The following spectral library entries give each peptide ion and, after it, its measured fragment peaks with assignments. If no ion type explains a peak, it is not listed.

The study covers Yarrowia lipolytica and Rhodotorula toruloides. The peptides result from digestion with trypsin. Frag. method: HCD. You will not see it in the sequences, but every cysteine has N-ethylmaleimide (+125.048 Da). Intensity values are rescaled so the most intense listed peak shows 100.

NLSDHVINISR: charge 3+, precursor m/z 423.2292
<110.0703, 25> "imm H"
<158.0915, 4> "y1-NH3"
<175.1178, 14> "y1"
<200.1382, 84> "a2"
<209.1386, 8> "int(HV-CO)"
<228.1332, 14> "b2"
<237.1331, 8> "int(HV)"
<245.1234, 6> "y2-NH3"
<253.0922, 10> "int(DH)"
<262.1498, 34> "y2"
<322.1134, 18> "int(SDH-H2O)"
<340.1240, 39> "int(SDH)"
<352.1601, 3> "int(DHV)"
<375.2339, 24> "y3"
<419.7473, 48> "y7++"
<439.1922, 18> "int(SDHV)"
<468.2557, 3> "y8-H2O++"
<468.7484, 4> "y8-NH3++"
<472.2523, 17> "y4-NH3"
<477.2609, 15> "y8++"
<489.2770, 81> "y4"
<511.7716, 19> "y9-H2O++"
<520.7769, 82> "y9++"
<567.2512, 4> "b5"
<577.3191, 20> "y10++"
<585.3345, 6> "y5-NH3"
<602.3610, 100> "y5"
<649.2949, 4> "b6-NH3"
<666.3198, 6> "b6"
<701.4293, 56> "y6"
<838.4859, 6> "y7"
Confidence: very strong

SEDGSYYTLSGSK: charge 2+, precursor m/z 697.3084
<129.1015, 4> "y1-H2O"
<136.0748, 7> "imm Y"
<147.1126, 4> "y1"
<189.0857, 49> "a2"
<217.0803, 33> "b2"
<378.1954, 18> "y4"
<491.2800, 10> "y5"
<589.2724, 6> "y11++"
<592.3281, 23> "y6"
<688.3034, 12> "parent-H2O++"
<755.3891, 33> "y7"
<918.4523, 20> "y8"
<1005.4830, 21> "y9"
<1062.5045, 12> "y10"
<1159.5276, 12> "y11-H2O"
<1177.5321, 100> "y11"
Confidence: very strong

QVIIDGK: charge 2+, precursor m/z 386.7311
<129.1019, 25> "y1-H2O"
<130.0860, 8> "y1-NH3"
<147.1125, 13> "y1"
<185.1640, 3> "int(VI-CO)"
<186.1234, 13> "y2-H2O"
<187.1073, 5> "y2-NH3"
<199.1802, 13> "int(II-CO)"
<200.1391, 26> "a2"
<204.1340, 100> "y2"
<210.1234, 36> "b2-H2O"
<211.1078, 5> "b2-NH3"
<213.1585, 2> "int(VI)"
<227.1754, 5> "int(II)"
<228.1337, 6> "b2"
<273.1681, 9> "y5++"
<286.1397, 1> "int(IDG)"
<301.1500, 7> "y3-H2O"
<302.1338, 2> "y3-NH3"
<319.1608, 66> "y3"
<323.2074, 21> "b3-H2O"
<324.1919, 6> "b3-NH3"
<341.2175, 2> "b3"
<342.2019, 4> "int(IID)"
<377.7261, 59> "parent-H2O++"
<399.2247, 1> "int(IIDG)"
<414.2340, 6> "y4-H2O"
<432.2446, 56> "y4"
<436.2908, 7> "b4-H2O"
<527.3171, 3> "y5-H2O"
<545.3285, 55> "y5"
<551.3174, 33> "b5-H2O"
<608.3392, 4> "b6-H2O"
<626.3485, 3> "b6"
<644.3958, 6> "y6"
Confidence: very strong

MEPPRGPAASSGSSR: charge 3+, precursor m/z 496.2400
<233.0944, 12> "a2"
<261.0895, 7> "b2"
<406.2032, 2> "y4"
<409.5452, 27> "y13+++"
<493.2351, 3> "y5"
<516.7619, 2> "y11++"
<565.2888, 12> "y12++"
<580.2676, 3> "y6"
<604.8101, 3> "y13-H2O++"
<605.3036, 3> "y13-NH3++"
<613.8151, 100> "y13++"
<669.3318, 3> "y14-H2O++"
<678.3361, 6> "y14++"
<876.4163, 1> "y10"
Confidence: very strong